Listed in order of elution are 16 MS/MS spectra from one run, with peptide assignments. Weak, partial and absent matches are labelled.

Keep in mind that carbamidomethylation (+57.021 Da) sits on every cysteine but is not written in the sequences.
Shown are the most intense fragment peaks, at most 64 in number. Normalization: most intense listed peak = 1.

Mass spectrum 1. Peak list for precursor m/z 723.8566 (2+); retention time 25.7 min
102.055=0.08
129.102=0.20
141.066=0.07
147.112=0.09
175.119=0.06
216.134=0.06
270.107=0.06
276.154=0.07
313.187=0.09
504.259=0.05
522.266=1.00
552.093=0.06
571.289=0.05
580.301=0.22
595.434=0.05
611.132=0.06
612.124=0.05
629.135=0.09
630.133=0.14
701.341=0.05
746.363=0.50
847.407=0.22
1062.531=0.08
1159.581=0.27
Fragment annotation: 147.112 (y1) | 276.154 (y2) | 746.363 (y7) | 847.407 (y8) | 1062.531 (y10) | 1159.581 (y11) | 580.301 (y11++) | 701.341 (b7) | 129.102 (y1-H2O) | 571.289 (y11-H2O++) | 141.066 (b2-H2O) | 270.107 (b3-H2O) | 216.134 (int SK) | 313.187 (int PSK) | 102.055 (imm(E))
Leading candidate: ASEPSKTPSSAQEK, probability 90%
Monoisotopic mass: 1445.6998 Da | Explained intensity: 58% | Bond coverage: 6 of 13

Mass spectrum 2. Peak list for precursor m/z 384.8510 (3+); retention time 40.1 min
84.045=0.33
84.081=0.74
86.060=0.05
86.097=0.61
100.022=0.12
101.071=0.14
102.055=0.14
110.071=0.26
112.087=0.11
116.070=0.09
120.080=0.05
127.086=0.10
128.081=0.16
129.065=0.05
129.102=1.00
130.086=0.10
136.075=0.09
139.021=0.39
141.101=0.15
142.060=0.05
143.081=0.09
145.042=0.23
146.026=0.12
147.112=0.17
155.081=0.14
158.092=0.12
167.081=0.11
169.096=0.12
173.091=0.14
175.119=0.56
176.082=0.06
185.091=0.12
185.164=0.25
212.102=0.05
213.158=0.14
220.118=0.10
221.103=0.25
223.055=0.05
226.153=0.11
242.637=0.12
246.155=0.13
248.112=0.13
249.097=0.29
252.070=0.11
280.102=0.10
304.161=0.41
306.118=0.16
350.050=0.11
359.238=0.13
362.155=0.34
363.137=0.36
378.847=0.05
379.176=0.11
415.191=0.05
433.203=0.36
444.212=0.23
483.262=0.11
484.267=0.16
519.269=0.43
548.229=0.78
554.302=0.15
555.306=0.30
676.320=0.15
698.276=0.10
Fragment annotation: 175.119 (y1) | 304.161 (y2) | 433.203 (y3) | 548.229 (y4) | 676.320 (y5) | 444.212 (y8++) | 158.092 (y1-NH3) | 415.191 (y3-H2O) | 248.112 (b2-H2O) | 249.097 (b2-NH3) | 306.118 (b3-NH3) | 362.155 (b4-H2O) | 363.137 (b4-NH3) | 101.071 (a1) | 378.847 (parent-H2O+++) | 379.176 (parent-NH3+++) | 212.102 (int GGP) | 84.045 (imm(E-H2O)) | 84.081 (imm(K-NH3)) | 102.055 (imm(E)) | 110.071 (imm(H)) | 112.087 (imm(R-NH3))
Leading candidate: QHGGPKDEER, probability 99%
Monoisotopic mass: 1151.5319 Da | Explained intensity: 45% | Bond coverage: 6 of 9

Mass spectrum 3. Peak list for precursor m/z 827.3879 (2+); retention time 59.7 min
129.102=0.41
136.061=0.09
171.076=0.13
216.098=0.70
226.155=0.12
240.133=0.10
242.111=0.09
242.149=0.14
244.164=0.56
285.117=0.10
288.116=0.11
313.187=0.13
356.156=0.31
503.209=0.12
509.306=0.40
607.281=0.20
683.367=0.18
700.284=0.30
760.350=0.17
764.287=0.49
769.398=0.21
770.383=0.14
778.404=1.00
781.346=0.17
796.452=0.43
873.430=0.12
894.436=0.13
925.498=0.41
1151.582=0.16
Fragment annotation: 244.164 (y2) | 607.281 (y5) | 781.346 (y7) | 894.436 (y8) | 1151.582 (y10) | 770.383 (y14++) | 216.098 (b2) | 503.209 (b5) | 760.350 (b7) | 873.430 (b8) | 129.102 (y1-H2O) | 226.155 (y2-H2O) | 313.187 (y3-H3PO4) | 509.306 (y5-H3PO4) | 683.367 (y7-H3PO4) | 796.452 (y8-H3PO4) | 925.498 (y9-H3PO4) | 285.117 (b3-H2O) | 356.156 (b4-H2O) | 778.404 (parent-H3PO4++) | 288.116 (int SAE)
Leading candidate: NTSAEKELSSPVS[+79.9663]PK, probability 99%
Monoisotopic mass: 1652.7658 Da | Explained intensity: 80% | Bond coverage: 7 of 14

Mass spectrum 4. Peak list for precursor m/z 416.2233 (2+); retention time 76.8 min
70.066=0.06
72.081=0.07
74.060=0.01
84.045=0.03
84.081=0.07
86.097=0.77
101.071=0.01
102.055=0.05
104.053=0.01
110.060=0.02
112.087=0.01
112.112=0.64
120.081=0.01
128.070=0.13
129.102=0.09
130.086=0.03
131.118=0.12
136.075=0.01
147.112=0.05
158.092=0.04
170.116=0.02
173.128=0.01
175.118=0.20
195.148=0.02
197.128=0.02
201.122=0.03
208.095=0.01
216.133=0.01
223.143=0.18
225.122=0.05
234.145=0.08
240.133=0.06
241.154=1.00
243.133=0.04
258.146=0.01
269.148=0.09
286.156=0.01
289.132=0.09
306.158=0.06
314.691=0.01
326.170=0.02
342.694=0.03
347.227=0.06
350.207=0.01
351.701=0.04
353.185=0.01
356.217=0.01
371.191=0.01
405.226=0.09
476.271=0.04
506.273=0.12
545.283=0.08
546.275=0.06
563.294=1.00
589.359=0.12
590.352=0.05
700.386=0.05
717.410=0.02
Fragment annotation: 175.118 (y1) | 306.158 (y2) | 405.226 (y3) | 506.273 (y4) | 225.122 (b2) | 326.170 (b3) | 158.092 (y1-NH3) | 289.132 (y2-NH3) | 351.701 (y6-H2O++) | 208.095 (b2-NH3) | 84.045 (a1) | 197.128 (a2) | 72.081 (imm(V)) | 74.060 (imm(T)) | 86.097 (imm(L/I)) | 101.071 (imm(Q)) | 104.053 (imm(M)) | 112.087 (imm(R-NH3))
Leading candidate: [-17.0265]-QLTTVMR, probability 99%
Monoisotopic mass: 830.4320 Da | Explained intensity: 27% | Bond coverage: 5 of 6

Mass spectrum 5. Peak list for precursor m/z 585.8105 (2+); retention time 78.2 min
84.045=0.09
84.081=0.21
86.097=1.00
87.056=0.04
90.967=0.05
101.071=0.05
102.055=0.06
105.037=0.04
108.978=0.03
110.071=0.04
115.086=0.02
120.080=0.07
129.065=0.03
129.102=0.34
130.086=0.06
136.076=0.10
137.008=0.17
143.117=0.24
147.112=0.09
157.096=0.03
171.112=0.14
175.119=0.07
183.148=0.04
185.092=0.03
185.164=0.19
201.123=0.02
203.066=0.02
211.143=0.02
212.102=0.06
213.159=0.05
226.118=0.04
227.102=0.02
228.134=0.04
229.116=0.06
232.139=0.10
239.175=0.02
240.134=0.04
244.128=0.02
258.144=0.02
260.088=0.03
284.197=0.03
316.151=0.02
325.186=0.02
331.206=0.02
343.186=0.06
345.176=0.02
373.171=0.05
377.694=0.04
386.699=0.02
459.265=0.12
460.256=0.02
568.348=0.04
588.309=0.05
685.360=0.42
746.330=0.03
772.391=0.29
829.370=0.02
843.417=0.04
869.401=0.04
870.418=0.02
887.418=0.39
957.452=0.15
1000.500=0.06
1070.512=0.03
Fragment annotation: 175.119 (y1) | 232.139 (y2) | 331.206 (y3) | 459.265 (y5) | 588.309 (y6) | 685.360 (y7) | 343.186 (y7++) | 772.391 (y8) | 386.699 (y8++) | 887.418 (y9) | 1000.500 (y10) | 171.112 (b2) | 284.197 (b3) | 377.694 (y8-H2O++) | 869.401 (y9-H2O) | 143.117 (a2) | 101.071 (int GA-CO) | 129.065 (int GA) | 129.102 (int VG-CO) | 157.096 (int VG) | 185.092 (int SP) | 201.123 (int ID-CO) | 203.066 (int DS) | 227.102 (int PE) | 228.134 (int GAV) | 229.116 (int ID) | 316.151 (int IDS) | 84.045 (imm(E-H2O)) | 86.097 (imm(L/I)) | 102.055 (imm(E))
Leading candidate: GLIDSPEGAVGR, probability 99%
Monoisotopic mass: 1169.6041 Da | Explained intensity: 68% | Bond coverage: 9 of 11

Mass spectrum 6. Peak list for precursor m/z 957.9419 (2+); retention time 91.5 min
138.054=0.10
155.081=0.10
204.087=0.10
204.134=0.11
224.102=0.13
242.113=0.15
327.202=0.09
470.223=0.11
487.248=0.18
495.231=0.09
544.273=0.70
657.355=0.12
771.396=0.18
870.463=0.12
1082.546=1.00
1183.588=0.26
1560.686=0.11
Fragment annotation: 204.134 (y2) | 487.248 (y5) | 544.273 (y6) | 657.355 (y7) | 771.396 (y8) | 870.463 (y9) | 1082.546 (y11) | 1183.588 (y12) | 1560.686 (y15) | 155.081 (b2) | 242.113 (b3) | 470.223 (b5) | 224.102 (b3-H2O) | 327.202 (int VNI)
Leading candidate: GPSLDM[+15.9949]DTPDVNIGGPEGK, probability 99%
Monoisotopic mass: 1913.8677 Da | Explained intensity: 92% | Bond coverage: 12 of 18

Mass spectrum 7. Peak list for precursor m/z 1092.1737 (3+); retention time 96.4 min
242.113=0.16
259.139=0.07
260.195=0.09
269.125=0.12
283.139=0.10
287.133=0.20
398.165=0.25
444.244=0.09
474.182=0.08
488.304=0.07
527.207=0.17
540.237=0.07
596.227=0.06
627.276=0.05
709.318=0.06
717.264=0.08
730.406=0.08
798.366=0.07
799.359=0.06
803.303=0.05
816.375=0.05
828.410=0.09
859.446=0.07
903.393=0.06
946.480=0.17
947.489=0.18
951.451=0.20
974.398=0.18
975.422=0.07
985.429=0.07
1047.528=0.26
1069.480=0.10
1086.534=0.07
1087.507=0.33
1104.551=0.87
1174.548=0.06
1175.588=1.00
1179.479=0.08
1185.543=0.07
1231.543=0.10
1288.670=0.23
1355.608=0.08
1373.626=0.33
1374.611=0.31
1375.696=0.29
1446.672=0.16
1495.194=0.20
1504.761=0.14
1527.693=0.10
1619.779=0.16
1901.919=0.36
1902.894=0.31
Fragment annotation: 260.195 (y2) | 488.304 (y4) | 730.406 (y6) | 859.446 (y7) | 946.480 (y8) | 1047.528 (y9) | 1104.551 (y10) | 1175.588 (y11) | 1288.670 (y12) | 1375.696 (y13) | 1504.761 (y14) | 1619.779 (y15) | 1901.919 (y18) | 951.451 (y18++) | 287.133 (b4) | 1373.626 (b14) | 1527.693 (b16) | 1086.534 (y10-H2O) | 1087.507 (y10-NH3) | 269.125 (b4-H2O) | 540.237 (b7-H2O) | 627.276 (b8-H2O) | 1355.608 (b14-H2O) | 985.429 (b20-NH3++) | 259.139 (a4) | 242.113 (int GSP) | 283.139 (int PGQ) | 398.165 (int PGQD) | 474.182 (int PSSSD) | 527.207 (int PGQDE) | 947.489 (y8 iso1)
Leading candidate: AAGSPSSSDQDEKLPGQDESIAGTSEQNDILK, probability 90%
Monoisotopic mass: 3273.5121 Da | Explained intensity: 74% | Bond coverage: 15 of 31

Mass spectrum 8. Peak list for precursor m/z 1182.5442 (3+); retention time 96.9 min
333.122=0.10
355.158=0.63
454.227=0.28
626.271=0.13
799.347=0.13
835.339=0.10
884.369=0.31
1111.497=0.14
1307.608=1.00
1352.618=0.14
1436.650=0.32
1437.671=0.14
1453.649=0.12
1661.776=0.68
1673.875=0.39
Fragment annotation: 454.227 (y4) | 626.271 (y6) | 884.369 (y8) | 1111.497 (y10) | 1307.608 (y12) | 1436.650 (y13) | 1661.776 (y15) | 1352.618 (b12) | 1453.649 (b13) | 835.339 (b8-H2O) | 333.122 (int QGM[+15.9949]) | 355.158 (int PQE)
Leading candidate: YVSSEGTEKEEITVQGM[+15.9949]PQEPVNIEEGDGYSK, probability 90%
Monoisotopic mass: 3544.6039 Da | Explained intensity: 85% | Bond coverage: 9 of 31

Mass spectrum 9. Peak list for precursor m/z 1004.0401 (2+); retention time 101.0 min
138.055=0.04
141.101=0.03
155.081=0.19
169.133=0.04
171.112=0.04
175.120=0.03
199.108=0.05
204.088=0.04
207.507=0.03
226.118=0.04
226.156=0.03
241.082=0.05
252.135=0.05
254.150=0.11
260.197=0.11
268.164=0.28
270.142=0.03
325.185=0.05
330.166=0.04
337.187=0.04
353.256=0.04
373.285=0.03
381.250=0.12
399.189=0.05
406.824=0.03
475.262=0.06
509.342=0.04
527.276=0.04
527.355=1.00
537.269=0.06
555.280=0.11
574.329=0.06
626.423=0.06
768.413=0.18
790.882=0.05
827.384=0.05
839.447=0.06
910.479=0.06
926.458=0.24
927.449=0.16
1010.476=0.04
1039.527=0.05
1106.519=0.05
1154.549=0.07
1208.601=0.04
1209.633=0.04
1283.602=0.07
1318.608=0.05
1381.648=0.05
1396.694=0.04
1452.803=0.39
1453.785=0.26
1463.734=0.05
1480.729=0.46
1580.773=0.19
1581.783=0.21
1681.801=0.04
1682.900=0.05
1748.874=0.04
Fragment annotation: 260.197 (y2) | 373.285 (y3) | 527.355 (y5) | 626.423 (y6) | 1452.803 (y14) | 1682.900 (y16) | 155.081 (b2) | 254.150 (b3) | 325.185 (b4) | 555.280 (b6) | 1010.476 (b10) | 1381.648 (b14) | 1480.729 (b15) | 537.269 (b6-H2O) | 226.156 (a3) | 171.112 (int VA) | 268.164 (int PVA) | 381.250 (int PGLL) | 399.189 (int ATEP)
Leading candidate: GPVATEPDKDQGSVVPGLLK, probability 90%
Monoisotopic mass: 2006.0684 Da | Explained intensity: 54% | Bond coverage: 9 of 19

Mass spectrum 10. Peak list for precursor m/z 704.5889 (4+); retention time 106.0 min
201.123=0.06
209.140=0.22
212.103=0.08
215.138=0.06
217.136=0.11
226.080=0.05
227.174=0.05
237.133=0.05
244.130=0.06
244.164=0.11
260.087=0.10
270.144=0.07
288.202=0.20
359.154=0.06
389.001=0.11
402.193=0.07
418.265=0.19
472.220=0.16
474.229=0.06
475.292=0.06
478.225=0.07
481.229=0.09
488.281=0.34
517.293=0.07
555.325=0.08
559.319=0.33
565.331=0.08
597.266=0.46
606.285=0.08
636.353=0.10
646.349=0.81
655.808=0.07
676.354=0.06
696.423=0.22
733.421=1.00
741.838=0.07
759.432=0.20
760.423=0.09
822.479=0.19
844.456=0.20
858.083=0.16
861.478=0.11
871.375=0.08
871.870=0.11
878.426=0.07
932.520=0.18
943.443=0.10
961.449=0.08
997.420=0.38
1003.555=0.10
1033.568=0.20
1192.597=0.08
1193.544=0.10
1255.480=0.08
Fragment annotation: 418.265 (y4) | 565.331 (y5) | 733.421 (y7) | 861.478 (y8) | 932.520 (y9) | 1003.555 (y10) | 237.133 (b2) | 402.193 (b8++) | 961.449 (b10) | 481.229 (b10++) | 606.285 (b12++) | 655.808 (b13++) | 741.838 (b15++) | 871.375 (b18++) | 201.123 (y4-NH3++) | 844.456 (y8-NH3) | 943.443 (b10-H2O) | 472.220 (b10-H2O++) | 1193.544 (b12-H2O) | 597.266 (b12-H2O++) | 209.140 (a2) | 244.130 (int SVG) | 260.087 (int SGD) | 359.154 (int SVGD) | 871.870 (b18++ iso1)
Leading candidate: HVVHASGDASYSVGDSGDAAAQPAFTGIK, probability 90%
Monoisotopic mass: 2814.3209 Da | Explained intensity: 46% | Bond coverage: 13 of 28

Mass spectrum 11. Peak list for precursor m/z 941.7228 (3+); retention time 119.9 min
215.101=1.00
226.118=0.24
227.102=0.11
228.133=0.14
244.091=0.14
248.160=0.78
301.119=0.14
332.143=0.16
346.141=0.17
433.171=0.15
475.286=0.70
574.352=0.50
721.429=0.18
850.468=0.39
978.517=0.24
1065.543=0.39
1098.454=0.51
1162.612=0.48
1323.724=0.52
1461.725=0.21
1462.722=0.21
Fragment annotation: 248.160 (y2) | 475.286 (y4) | 574.352 (y5) | 721.429 (y6) | 850.468 (y7) | 978.517 (y8) | 1065.543 (y9) | 1162.612 (y10) | 215.101 (b2) | 346.141 (b3) | 433.171 (b4) | 1461.725 (y13-H3PO4) | 228.133 (int NI) | 244.091 (int NE) | 1462.722 (y13-H3PO4 iso1)
Leading candidate: DVMSDETNNEETES[+79.9663]PSQEFVNITK, probability 75%; or DVMSDETNNEET[+79.9663]ESPSQEFVNITK, probability 15%; or DVMSDET[+79.9663]NNEETESPSQEFVNITK, probability 5%
The doubt is over which residue is modified.

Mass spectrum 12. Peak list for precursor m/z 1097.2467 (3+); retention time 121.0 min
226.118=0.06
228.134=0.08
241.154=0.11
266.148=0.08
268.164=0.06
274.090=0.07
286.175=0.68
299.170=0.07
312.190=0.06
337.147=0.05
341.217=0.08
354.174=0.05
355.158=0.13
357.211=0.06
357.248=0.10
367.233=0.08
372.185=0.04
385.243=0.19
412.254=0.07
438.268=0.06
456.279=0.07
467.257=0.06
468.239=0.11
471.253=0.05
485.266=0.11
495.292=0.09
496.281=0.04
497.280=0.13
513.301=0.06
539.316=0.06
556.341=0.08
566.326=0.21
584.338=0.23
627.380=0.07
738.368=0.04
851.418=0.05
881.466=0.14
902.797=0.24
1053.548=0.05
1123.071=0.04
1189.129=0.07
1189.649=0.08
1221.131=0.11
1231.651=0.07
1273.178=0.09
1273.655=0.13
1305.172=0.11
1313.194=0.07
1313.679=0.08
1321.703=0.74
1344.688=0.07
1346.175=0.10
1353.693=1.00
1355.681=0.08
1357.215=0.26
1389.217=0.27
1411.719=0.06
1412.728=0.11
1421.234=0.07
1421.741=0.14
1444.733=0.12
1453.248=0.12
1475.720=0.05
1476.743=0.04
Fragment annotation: 497.280 (y5) | 1475.720 (y14) | 738.368 (y14++) | 851.418 (y16++) | 1123.071 (y21++) | 1221.131 (y23++) | 1305.172 (y25++) | 1353.693 (y26++) | 1389.217 (y27++) | 1453.248 (y28++) | 286.175 (b3) | 385.243 (b4) | 513.301 (b5) | 584.338 (b6) | 1189.129 (y23-CH4SO++) | 1321.703 (y26-CH4SO++) | 1344.688 (y26-H2O++) | 1357.215 (y27-CH4SO++) | 1421.234 (y28-CH4SO++) | 1444.733 (y28-NH3++) | 268.164 (b3-H2O) | 367.233 (b4-H2O) | 495.292 (b5-H2O) | 496.281 (b5-NH3) | 566.326 (b6-H2O) | 357.248 (a4) | 556.341 (a6) | 226.118 (int PGA) | 228.134 (int VQ) | 266.148 (int APP) | 299.170 (int VQA) | 341.217 (int LVQ) | 412.254 (int ALVQ) | 1421.741 (y28-CH4SO++ iso1)
Leading candidate: TALVQAPPAPVIVTETPEPAM[+15.9949]TSGVYRPPGAR, probability 90%
Monoisotopic mass: 3288.7176 Da | Explained intensity: 69% | Bond coverage: 10 of 31

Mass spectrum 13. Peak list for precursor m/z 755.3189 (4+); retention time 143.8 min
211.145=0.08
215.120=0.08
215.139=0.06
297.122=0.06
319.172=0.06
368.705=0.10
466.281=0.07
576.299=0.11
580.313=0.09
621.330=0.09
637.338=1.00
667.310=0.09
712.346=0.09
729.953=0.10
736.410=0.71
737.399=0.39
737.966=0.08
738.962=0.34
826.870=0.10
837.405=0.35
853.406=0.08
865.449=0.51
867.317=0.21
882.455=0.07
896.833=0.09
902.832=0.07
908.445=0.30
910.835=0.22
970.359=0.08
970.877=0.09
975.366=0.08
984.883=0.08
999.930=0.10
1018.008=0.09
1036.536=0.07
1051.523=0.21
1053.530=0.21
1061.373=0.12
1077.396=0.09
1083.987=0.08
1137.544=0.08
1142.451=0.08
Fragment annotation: 466.281 (y3) | 580.313 (y4) | 637.338 (y5) | 319.172 (y5++) | 736.410 (y6) | 368.705 (y6++) | 865.449 (y7) | 1051.523 (y8) | 1061.373 (b10)
Leading candidate: SGSYDEAS[+79.9663]LAPEETTDSFWEVGNYKR, probability 20%; or SGSY[+79.9663]DEASLAPEETTDSFWEVGNYKR, probability 20%; or SGS[+79.9663]YDEASLAPEETTDSFWEVGNYKR, probability 20%; or S[+79.9663]GSYDEASLAPEETTDSFWEVGNYKR, probability 20%; or something unlisted, probability 20%
The doubt is over which residue is modified.

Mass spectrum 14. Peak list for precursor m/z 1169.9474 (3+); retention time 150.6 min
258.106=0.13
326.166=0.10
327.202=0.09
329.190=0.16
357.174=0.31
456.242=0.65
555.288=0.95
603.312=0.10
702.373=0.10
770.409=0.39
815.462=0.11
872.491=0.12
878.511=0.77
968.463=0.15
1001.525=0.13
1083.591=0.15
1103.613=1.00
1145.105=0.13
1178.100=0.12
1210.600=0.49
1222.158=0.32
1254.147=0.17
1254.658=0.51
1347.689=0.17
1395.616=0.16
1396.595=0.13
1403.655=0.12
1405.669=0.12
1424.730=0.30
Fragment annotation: 329.190 (y3) | 555.288 (y5) | 878.511 (y8) | 1103.613 (y11) | 1424.730 (y14) | 1254.147 (y25++) | 327.202 (b3) | 456.242 (b4) | 702.373 (b6) | 815.462 (b7) | 872.491 (b8) | 1001.525 (b9) | 1222.158 (y25-CH4SO++) | 258.106 (int QE) | 357.174 (int VQE)
Leading candidate: VVQEVFLGEPGPPGLSHQLVSSM[+15.9949]PGAPLLPEGPR, probability 90%
Monoisotopic mass: 3506.8232 Da | Explained intensity: 65% | Bond coverage: 11 of 33

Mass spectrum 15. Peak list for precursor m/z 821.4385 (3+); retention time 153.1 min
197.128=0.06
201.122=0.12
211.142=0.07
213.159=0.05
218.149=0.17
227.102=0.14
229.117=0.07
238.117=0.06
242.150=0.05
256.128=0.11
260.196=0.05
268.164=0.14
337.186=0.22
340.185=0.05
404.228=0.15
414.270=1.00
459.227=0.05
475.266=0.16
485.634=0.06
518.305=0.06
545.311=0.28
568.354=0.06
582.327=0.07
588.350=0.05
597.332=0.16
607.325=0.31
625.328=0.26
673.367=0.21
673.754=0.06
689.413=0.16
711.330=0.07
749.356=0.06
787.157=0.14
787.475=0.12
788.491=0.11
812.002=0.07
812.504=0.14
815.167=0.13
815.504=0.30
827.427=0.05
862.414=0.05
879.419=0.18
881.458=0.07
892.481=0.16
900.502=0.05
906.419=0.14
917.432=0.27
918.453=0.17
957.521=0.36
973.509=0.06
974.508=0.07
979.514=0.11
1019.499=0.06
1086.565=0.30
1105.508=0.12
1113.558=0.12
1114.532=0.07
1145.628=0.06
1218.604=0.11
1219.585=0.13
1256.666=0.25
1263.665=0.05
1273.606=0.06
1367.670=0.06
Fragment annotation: 260.196 (y2) | 414.270 (y4) | 545.311 (y5) | 673.367 (y6) | 337.186 (y6++) | 900.502 (y8) | 957.521 (y9) | 1086.565 (y10) | 1256.666 (y12) | 256.128 (b3) | 625.328 (b8) | 892.481 (b11) | 979.514 (b12) | 1263.665 (b15) | 1145.628 (y24-H2O++) | 238.117 (b3-H2O) | 607.325 (b8-H2O) | 597.332 (a8) | 197.128 (int VP) | 201.122 (int TV) | 242.150 (int LQ) | 268.164 (int PGI) | 582.327 (int PGISVQ)
Leading candidate: GPTVGGGVPGISVQGLEGNLQMPGIK, probability 99%
Monoisotopic mass: 2461.2999 Da | Explained intensity: 51% | Bond coverage: 13 of 25

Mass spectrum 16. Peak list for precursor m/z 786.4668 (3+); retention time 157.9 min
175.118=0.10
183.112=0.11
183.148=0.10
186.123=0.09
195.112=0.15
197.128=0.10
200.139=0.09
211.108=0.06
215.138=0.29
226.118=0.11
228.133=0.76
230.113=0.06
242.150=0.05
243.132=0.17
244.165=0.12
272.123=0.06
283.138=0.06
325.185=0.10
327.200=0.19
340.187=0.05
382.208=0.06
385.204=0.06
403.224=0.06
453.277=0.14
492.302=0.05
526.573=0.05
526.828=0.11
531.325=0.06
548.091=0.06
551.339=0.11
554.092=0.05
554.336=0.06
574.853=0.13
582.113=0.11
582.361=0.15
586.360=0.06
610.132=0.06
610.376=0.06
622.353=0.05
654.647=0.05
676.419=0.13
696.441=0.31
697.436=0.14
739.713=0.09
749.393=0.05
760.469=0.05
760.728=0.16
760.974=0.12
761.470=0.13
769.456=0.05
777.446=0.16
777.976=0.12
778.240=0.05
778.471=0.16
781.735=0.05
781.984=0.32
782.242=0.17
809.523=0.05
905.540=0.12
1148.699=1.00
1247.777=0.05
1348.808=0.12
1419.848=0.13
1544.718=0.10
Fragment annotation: 244.165 (y2) | 696.441 (y6) | 809.523 (y7) | 1148.699 (y10) | 574.853 (y10++) | 1247.777 (y11) | 1348.808 (y12) | 228.133 (b2) | 327.200 (b3) | 582.361 (y5-NH3) | 211.108 (b2-NH3) | 200.139 (a2) | 242.150 (int VAA) | 272.123 (int AAE) | 325.185 (int PQV) | 340.187 (int PLE) | 385.204 (int AAEL) | 453.277 (int PQVK)
Leading candidate: LNVAAELVQATVPLELPQVKPK, probability 90%
Monoisotopic mass: 2356.3730 Da | Explained intensity: 43% | Bond coverage: 8 of 21

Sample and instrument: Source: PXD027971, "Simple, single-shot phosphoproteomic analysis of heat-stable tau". The study covers Macaca mulatta and Rattus norvegicus. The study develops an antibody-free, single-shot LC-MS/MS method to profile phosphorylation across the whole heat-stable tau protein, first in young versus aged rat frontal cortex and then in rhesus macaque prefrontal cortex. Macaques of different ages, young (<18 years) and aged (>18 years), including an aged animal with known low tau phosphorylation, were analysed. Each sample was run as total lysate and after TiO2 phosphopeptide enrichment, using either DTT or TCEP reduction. Recorded for this sample: material: dorsolateral prefrontal cortex; time: 15.5 years of age; age group: young; extract: heat-stable fraction, total lysate (unenriched). enzyme=trypsin. Which instrument? Q Exactive.